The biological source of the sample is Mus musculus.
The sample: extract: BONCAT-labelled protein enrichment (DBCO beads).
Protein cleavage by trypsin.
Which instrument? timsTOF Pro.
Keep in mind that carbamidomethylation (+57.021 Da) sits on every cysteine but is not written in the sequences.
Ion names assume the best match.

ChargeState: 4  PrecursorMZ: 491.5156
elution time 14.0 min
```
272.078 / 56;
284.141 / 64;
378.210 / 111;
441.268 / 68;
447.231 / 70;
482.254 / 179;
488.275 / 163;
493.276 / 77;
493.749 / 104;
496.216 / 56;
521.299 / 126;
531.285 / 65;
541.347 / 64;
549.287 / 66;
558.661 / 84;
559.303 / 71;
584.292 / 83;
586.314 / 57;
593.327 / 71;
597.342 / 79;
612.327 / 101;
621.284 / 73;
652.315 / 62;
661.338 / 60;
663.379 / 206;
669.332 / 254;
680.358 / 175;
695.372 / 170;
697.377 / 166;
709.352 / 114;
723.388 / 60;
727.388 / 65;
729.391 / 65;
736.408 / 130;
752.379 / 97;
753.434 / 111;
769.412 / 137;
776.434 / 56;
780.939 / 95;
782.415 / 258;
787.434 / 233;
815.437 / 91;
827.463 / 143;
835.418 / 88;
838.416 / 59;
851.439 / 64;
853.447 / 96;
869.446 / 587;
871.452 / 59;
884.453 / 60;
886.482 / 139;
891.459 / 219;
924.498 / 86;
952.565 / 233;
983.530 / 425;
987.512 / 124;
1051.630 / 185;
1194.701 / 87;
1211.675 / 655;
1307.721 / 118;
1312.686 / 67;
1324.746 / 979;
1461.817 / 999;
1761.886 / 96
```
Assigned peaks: 541.347 y4, 753.434 y6 +PD, 441.268 y7^2 +K, 952.565 y8 +A, 1051.630 y9 +V, 1211.675 y10 +C, 1324.746 y11 +L, 1461.817 y12 +H, 780.939 y13^2 +V, 558.661 y14^3 +I, 752.379 b6, 838.416 b14^2, 736.408 y6-NH3, 597.342 y10-H2O^2, 1307.721 y11-NH3, 621.284 b5-H2O
Best candidate: ECIVHLCVAKPDRPLR
Probability correct: 0.99
Modified residues: only the fixed ones | Molecular formula: C84H143N27O23S2 | Calculated monoisotopic mass: 1962.0292 Da | Mass error: +2.1 ppm | Share of listed intensity explained: 40% | Bonds covered: 11 of 15 | Source protein: cAMP-dependent protein kinase type I-beta regulatory subunit (Prkar1b, P12849) | Position in protein: 33-48 | Species: Mus musculus | Measured neutral mass: 1962.033 Da